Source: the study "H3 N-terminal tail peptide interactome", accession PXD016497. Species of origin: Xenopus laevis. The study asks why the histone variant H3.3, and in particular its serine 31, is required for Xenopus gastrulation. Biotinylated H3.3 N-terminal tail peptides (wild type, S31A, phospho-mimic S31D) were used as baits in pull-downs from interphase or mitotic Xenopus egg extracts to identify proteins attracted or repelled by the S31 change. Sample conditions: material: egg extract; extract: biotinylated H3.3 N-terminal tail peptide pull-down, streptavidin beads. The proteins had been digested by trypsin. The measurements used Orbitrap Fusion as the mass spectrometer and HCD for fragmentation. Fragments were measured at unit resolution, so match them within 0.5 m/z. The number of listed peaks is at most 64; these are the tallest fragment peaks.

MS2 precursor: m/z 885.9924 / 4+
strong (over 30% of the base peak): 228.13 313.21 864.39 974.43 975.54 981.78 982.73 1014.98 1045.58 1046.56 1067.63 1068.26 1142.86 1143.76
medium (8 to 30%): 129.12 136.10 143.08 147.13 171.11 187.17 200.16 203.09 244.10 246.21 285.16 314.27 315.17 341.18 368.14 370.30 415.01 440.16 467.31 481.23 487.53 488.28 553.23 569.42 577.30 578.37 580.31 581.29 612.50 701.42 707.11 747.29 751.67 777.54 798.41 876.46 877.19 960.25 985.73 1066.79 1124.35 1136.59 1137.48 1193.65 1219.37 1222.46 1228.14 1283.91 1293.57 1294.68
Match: IGGIGTVPVGRVETGVLKPGM[+15.9949]IVTFAPSNVTTEVK selected as M+1, 0.55 or IGGIGTVPVGRVETGVLKPGM[+15.9949]IVTFAPSN[+0.9840]VTTEVK, 0.25
The 1 Da shift has two readings: isotope or deamidation.
Observed mass: 3539.940 Da (M+1 peak)
Labelled peaks, assuming the first:
129.12 y1-H2O
143.08 a2
147.13 y1
171.11 b2
200.16 a3
228.13 b3
246.21 y2
313.21 a4
341.18 b4
481.23 b6-H2O
577.30 y5
580.31 b7-H2O
974.43 y9
975.54 y9 iso1
981.78 y28+++
1014.98 y29+++
1045.58 y10
1067.63 y31+++
1124.35 b23++
1142.86 y34+++
1283.91 b26++
1293.57 y12